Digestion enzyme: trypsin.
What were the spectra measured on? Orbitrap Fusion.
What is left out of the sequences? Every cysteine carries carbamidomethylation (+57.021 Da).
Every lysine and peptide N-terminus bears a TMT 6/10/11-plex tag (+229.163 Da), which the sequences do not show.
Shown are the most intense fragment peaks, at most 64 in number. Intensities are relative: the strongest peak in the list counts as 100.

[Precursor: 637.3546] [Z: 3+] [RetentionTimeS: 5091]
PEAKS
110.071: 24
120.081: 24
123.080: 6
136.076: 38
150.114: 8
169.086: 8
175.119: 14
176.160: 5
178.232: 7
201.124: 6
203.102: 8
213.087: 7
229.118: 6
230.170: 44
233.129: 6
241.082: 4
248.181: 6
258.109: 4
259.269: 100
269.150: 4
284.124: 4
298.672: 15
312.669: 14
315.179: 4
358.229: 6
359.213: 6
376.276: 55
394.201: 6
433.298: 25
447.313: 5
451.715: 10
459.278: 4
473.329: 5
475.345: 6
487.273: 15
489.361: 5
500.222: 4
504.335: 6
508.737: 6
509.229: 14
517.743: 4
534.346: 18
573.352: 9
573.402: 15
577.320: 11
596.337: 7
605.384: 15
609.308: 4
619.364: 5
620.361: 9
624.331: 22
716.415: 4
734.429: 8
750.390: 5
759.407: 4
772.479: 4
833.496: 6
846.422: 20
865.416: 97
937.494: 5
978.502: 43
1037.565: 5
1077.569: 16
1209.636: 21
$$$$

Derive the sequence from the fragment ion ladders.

Neutral mass 1909.042 Da (precursor m/z 637.3546, 3+).

y ions, from the C-terminus, starting at water plus a proton (19.018):
y1 376.276: +357.258 = K(+229.16)
y2 433.298: +57.022 = G
y3 534.346: +101.048 = T
y4 605.384: +71.038 = A
y5 734.429: +129.045 = E
y6 833.496: +99.067 = V
MH+ minus the last y ion: 1076.55 = an unread stretch

Start at 1.007 (a proton) and follow the b series from the N-terminus:
b1 359.213: +358.206 = E with the terminal +229.16
b 750.390: +391.177 = an unread stretch
b 865.416: +115.026 = D
b 978.502: +113.086 = L/I
b 1077.569: +99.067 = V

Partial sequence: E[gap 391.177]DLVVEATGK. Mass does not tell L from I, so L stands for either.

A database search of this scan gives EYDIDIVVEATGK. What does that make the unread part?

- YDI: calculated 391.174, observed 391.177
The whole peptide comes to 1909.045 Da, against 1909.042 measured.

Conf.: secure, 99%
Annotation: 136.076 = immonium Y; 230.170 = cleaved tag; 359.213 = b1; 376.276 = y1; 433.298 = y2; 534.346 = y3; 605.384 = y4; 609.308 = a3; 716.415 = y5-H2O; 734.429 = y5; 750.390 = b4; 833.496 = y6; 865.416 = b5; 978.502 = b6; 1077.569 = b7